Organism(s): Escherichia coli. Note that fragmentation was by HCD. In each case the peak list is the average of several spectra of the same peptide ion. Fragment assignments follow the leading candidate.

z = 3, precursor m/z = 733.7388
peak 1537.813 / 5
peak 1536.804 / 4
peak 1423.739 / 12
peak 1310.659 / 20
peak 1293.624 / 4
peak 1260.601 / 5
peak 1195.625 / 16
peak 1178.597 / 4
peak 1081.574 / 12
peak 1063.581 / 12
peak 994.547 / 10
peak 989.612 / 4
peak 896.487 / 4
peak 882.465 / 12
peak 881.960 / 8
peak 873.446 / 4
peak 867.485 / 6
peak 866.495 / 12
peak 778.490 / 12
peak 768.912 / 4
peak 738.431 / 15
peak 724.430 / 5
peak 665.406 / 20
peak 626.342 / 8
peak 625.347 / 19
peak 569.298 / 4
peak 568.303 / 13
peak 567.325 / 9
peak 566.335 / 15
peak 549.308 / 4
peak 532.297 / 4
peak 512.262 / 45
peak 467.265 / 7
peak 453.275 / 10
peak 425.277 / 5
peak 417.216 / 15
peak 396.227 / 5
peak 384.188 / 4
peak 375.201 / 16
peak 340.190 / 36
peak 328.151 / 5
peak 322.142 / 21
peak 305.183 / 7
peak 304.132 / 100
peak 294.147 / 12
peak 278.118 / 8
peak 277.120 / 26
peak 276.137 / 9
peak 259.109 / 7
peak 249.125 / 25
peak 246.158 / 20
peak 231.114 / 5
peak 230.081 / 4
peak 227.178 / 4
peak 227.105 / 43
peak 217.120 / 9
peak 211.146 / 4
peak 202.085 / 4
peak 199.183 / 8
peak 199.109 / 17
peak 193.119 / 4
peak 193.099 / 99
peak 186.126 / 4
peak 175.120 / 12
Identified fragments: 305.183 y3 +ASK, 1063.581 y10, 532.297 y10++, 866.495 y17++, 227.105 b2 +(+58.01)-AP, 567.325 b6, 217.120 y2-NH3, 396.227 y7-NH3++, 549.308 b6-H2O, 199.109 a2
Ranked matches:
  (+58.01)-APGLAVVLVGSNPASQIYVASK, about even